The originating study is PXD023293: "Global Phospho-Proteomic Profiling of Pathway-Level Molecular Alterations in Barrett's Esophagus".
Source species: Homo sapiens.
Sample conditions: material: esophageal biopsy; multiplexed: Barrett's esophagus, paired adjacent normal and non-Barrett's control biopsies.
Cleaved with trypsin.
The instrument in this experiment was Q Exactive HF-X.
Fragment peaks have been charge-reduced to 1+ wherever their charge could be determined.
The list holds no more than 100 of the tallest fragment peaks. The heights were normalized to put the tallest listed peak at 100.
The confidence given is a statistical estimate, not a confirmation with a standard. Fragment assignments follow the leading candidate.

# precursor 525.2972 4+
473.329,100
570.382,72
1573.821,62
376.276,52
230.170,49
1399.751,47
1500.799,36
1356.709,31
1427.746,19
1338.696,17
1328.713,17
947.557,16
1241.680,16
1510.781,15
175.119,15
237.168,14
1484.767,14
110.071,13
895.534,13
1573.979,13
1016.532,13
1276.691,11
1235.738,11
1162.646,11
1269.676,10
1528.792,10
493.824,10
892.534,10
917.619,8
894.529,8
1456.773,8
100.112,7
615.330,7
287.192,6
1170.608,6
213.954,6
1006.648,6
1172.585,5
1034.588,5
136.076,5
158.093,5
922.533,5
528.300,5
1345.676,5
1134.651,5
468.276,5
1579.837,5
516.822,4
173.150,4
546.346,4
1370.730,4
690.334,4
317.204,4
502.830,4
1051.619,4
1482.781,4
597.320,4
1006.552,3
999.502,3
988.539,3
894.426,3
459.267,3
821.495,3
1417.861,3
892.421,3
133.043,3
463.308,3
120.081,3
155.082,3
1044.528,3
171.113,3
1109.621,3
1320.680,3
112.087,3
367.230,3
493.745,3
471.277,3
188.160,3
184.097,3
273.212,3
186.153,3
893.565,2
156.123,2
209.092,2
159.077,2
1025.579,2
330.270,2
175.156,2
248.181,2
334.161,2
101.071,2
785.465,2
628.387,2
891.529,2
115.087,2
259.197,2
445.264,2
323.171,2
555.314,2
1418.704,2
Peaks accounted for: 376.276: y1 +K[+229.1629]; 473.329: y2 +P; 237.168: y2++; 570.382: y3 +P; 287.192: b1 +[+229.1629]-G; 471.277: b3 +PS; 528.300: b4 +G; 615.330: b5 +S; 1016.532: b9; 1170.608: b11 +PG; 1269.676: b12 +V; 1356.709: b13 +S; 1427.746: b14 +A; 1528.792: b15 +T; 597.320: b5-H2O; 999.502: b9-NH3; 1338.696: b13-H2O; 1510.781: b15-H2O; 259.197: a1; 988.539: a9; 1241.680: a12; 1328.713: a13; 1399.751: a14; 1500.799: a15; 112.087: immonium R-NH3; 230.170: cleaved tag
Proposed peptides:
- [+229.1629]-GPSGSASSRPGVSATPPK[+229.1629], 99%
Modified residues: a TMT 6/10/11-plex tag on the N-terminus and a TMT 6/10/11-plex tag on K18; Elemental formula: C84[13C]8H154N24[15N]2O29; Intensity explained: 57%; Backbone bonds with an ion: 12 of 17; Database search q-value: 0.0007; Neutral mass: 2097.160 Da; Stretches of unproven order: P2-S3, A6-R9, P10-G11